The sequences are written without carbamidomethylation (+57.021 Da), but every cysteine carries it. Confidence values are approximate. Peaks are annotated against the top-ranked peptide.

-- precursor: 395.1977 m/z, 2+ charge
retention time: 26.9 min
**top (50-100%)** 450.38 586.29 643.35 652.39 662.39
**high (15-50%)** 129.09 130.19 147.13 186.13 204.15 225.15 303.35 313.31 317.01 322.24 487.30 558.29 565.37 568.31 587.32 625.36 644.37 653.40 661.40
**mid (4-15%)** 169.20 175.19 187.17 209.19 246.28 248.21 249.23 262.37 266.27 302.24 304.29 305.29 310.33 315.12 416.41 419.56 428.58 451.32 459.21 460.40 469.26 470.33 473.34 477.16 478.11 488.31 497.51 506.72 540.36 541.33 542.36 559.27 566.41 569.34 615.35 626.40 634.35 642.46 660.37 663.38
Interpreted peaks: y1 = 147.13 | y2 = 204.15 | y3 = 303.35 | y4 = 450.38 | y5 = 565.37 | y6 = 652.39 | b2 = 225.15 | b4 = 487.30 | b5 = 586.29 | b6 = 643.35 | y1-H2O = 129.09 | y2-H2O = 186.13 | y6-H2O = 634.35 | b4-H2O = 469.26 | b5-H2O = 568.31 | b6-H2O = 625.36 | a4 = 459.21 | a5 = 558.29 | a6 = 615.35 | b3-H2O or b6^2+ = 322.24 | y4 isotope = 451.32 | b4 isotope = 488.31 | y5 isotope = 566.41 | b5-H2O isotope = 569.34 | b5 isotope = 587.32 | b6-H2O isotope = 626.40 | b6 isotope = 644.37 | y6 isotope = 653.40
Assignment: HSDFVGK - high
Modified residues: none
Molecular formula: C35H52N10O11
Monoisotopic mass: 788.3817 Da
Matched intensity: 68%
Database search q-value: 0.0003
Species: Bdellovibrio bacteriovorus
Precursor neutral mass: 788.381 Da
Residues the ladder does not order: none

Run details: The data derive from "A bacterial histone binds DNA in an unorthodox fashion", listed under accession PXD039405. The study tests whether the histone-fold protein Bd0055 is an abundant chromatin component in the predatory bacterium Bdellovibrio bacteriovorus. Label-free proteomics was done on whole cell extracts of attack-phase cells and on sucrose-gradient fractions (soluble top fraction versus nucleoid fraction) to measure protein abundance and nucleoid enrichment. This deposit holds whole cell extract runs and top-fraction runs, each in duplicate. Conditions of this sample: organism: Bdellovibrio bacteriovorus; material: cells; extract: sucrose gradient top fraction (soluble cytosolic proteins); method: LTQ Orbitrap Velos, CID, 120 min stepped gradient. Protease used: trypsin. Ion dissociation was performed by CID. Low-resolution MS/MS; allow 0.5 m/z on fragment masses.